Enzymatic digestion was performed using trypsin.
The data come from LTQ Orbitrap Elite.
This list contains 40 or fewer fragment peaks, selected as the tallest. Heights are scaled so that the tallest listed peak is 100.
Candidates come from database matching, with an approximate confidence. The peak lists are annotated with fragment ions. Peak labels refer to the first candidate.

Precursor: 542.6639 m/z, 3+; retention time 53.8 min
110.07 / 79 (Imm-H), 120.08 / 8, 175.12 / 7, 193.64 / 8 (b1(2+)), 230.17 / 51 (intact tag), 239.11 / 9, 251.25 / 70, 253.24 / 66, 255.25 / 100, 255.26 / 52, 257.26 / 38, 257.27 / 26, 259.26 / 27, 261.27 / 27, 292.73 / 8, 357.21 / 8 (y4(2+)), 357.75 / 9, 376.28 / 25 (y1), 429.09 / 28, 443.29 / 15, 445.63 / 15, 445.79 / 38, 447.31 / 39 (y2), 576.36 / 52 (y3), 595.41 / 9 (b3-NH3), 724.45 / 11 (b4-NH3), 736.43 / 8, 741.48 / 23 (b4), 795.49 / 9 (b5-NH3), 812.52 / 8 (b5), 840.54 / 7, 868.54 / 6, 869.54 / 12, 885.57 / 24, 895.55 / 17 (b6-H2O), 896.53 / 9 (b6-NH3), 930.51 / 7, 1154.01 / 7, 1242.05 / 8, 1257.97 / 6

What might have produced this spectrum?
1. [TMT6plex]-RLIEATHEAK[TMT6plex] - 99%

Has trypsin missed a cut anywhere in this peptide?
Cleavage did not occur after R1; the total is 1.

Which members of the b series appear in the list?
b1, b4 and b5.